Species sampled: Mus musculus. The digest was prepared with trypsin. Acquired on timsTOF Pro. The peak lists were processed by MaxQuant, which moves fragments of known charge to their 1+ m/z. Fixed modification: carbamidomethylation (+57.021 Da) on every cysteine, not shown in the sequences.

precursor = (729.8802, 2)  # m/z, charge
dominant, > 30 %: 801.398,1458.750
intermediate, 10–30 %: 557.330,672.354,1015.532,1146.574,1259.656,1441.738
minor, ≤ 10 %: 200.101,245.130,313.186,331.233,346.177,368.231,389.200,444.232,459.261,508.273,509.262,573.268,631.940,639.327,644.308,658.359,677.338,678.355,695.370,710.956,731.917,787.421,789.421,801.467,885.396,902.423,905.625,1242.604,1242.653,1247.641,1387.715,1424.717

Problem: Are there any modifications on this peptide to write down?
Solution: Yes. To be listed: hydroxyisobutyrylation on K5.

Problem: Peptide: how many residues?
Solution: Residue count: 12.

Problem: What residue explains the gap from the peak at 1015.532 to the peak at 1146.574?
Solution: It works out to 131.042, which fits methionine (M) (residue mass 131.040).

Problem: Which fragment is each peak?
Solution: 331.233 (y3) | 557.330 (y5) | 672.354 (y6) | 801.398 (y7) | 1015.532 (y8) | 508.273 (y8^2) | 1146.574 (y9) | 1259.656 (y10) | 1387.715 (y11) | 200.101 (b2) | 313.186 (b3) | 444.232 (b4) | 658.359 (b5) | 902.423 (b7) | 885.396 (b7-NH3) | 1458.750 (precursor) | 245.130 (internal-LM) | 346.177 (internal-MK[hydroxyisobutyryl]) | 459.261 (internal-LMK[hydroxyisobutyryl])

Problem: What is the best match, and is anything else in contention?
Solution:
  AQLMK[hydroxyisobutyryl]EDPELAK | very likely, 90%

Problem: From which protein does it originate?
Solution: E3 ubiquitin-protein ligase TRIP12 (Trip12, G5E870), residues 854 to 865.

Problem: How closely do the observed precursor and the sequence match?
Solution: Using the theoretical m/z of 729.8791, one obtains an error of +1.6 ppm.

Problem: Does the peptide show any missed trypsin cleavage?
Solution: Missed sites: 0.

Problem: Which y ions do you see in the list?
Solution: y3, y5, y6, y7, y8, y9, y10 and y11.